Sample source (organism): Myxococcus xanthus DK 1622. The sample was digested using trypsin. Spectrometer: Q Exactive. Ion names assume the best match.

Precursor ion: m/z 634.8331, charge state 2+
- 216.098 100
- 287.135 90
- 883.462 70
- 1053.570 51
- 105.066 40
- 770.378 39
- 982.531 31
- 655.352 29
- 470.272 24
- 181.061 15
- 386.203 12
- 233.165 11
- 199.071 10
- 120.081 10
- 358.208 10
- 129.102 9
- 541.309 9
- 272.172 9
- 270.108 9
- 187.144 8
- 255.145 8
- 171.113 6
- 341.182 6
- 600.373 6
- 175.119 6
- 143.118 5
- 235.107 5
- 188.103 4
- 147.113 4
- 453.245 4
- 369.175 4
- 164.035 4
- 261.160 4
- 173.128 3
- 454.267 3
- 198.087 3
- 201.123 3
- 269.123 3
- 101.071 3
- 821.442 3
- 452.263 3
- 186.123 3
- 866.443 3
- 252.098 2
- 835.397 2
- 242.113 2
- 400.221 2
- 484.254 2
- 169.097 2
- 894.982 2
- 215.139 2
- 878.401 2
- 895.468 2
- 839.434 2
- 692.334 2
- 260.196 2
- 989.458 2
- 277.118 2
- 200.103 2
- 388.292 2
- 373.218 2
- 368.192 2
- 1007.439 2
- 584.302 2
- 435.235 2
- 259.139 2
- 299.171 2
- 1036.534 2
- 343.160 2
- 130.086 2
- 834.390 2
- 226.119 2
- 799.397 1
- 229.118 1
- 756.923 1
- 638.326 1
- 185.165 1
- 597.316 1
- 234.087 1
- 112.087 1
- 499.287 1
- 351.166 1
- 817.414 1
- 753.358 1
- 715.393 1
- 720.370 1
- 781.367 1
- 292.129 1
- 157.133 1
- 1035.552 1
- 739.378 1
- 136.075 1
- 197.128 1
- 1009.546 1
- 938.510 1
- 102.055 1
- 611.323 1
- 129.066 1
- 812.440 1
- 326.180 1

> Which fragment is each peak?
mz,ion
175.119,y1 +R
272.172,y2 +P
373.218,y3 +T
470.272,y4 +P
541.309,y5 +A
655.352,y6 +N
770.378,y7 +D
883.462,y8 +L
982.531,y9 +V
1053.570,y10 +A
216.098,b2 +SQ
287.135,b3 +A
386.203,b4 +V
499.287,b5 +L
799.397,b8 +DNA
255.145,y2-NH3
452.263,y4-H2O
453.245,y4-NH3
638.326,y6-NH3
753.358,y7-NH3
866.443,y8-NH3
1035.552,y10-H2O
1036.534,y10-NH3
198.087,b2-H2O
199.071,b2-NH3
269.123,b3-H2O
270.108,b3-NH3
368.192,b4-H2O
369.175,b4-NH3
188.103,a2
259.139,a3
358.208,a4
143.118,AV-CO internal
169.097,AP internal
171.113,AV internal
200.103,QA internal
201.123,LD-CO internal
229.118,LD internal
299.171,QAV internal
343.160,LDN internal
101.071,imm. Q
112.087,imm. R-NH3

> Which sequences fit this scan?
SQAVLDNAPTPR
ID confidence: confident

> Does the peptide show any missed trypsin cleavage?
No, none.